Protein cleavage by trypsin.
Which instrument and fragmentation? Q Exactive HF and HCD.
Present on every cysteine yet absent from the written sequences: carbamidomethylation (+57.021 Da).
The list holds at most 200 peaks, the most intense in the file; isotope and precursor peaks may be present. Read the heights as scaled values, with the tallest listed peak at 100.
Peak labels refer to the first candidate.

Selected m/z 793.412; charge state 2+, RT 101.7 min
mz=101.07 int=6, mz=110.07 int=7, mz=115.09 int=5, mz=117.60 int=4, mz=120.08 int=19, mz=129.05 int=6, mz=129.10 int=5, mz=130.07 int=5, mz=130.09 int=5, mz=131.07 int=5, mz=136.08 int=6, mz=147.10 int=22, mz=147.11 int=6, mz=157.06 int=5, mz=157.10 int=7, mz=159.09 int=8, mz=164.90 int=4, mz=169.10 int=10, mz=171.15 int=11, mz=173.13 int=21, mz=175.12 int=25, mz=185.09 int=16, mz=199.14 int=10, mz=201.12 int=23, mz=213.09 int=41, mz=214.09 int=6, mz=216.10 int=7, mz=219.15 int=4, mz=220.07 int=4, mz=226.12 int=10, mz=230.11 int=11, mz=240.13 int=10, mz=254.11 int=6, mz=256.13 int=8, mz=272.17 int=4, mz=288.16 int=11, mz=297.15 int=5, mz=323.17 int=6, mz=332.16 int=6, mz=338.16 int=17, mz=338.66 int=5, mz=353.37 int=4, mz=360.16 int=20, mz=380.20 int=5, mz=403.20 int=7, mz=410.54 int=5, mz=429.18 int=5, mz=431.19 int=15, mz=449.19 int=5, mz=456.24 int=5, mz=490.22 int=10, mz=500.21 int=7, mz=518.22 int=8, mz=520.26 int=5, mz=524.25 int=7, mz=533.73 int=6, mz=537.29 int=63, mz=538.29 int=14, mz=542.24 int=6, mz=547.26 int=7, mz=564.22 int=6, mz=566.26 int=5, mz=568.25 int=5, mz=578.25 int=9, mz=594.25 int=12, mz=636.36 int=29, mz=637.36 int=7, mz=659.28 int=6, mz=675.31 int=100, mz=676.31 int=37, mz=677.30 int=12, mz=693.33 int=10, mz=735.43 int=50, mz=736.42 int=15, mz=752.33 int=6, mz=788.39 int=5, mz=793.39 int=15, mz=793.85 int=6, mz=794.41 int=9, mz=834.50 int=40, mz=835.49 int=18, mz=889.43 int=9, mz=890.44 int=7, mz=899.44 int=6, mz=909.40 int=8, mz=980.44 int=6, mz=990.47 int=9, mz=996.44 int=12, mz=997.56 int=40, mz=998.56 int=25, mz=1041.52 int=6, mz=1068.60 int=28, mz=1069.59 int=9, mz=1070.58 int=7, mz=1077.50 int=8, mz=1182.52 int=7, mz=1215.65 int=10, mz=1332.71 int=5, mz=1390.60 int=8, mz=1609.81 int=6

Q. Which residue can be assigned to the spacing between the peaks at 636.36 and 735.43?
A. The peaks are 99.07 apart, matching valine (V) with residue mass 99.07.

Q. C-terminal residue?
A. Arginine, symbol R.

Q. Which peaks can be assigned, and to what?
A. y1 175.12; y5 537.29; y6 636.36; y7 735.43; y8 834.50; y9 997.56; y10 1068.60; y11 1215.65; b3 256.13; b5 518.22; b7 752.33; y5-NH3 520.26; b5-H2O 500.21; internal-PDF 360.16; internal-PDFA 431.19; internal-PDFAY 594.25; internal-PDFAYV 693.33; imm. H 110.07; imm. F 120.08; imm. Y 136.08; y6 isotope 637.36; y7 isotope 736.42; y9 isotope 998.56

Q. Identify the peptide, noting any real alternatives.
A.
1. ASPDFAYVVVPHAGR | secure

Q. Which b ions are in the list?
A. b3, b5 and b7.

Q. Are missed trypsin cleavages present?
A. Count: 0.

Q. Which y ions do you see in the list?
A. y1, y5, y6, y7, y8, y9, y10 and y11.

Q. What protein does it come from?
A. Calpain catalytic domain-containing protein (CHLRE_10g448850v5, A0A2K3DB06), residues 566 to 580.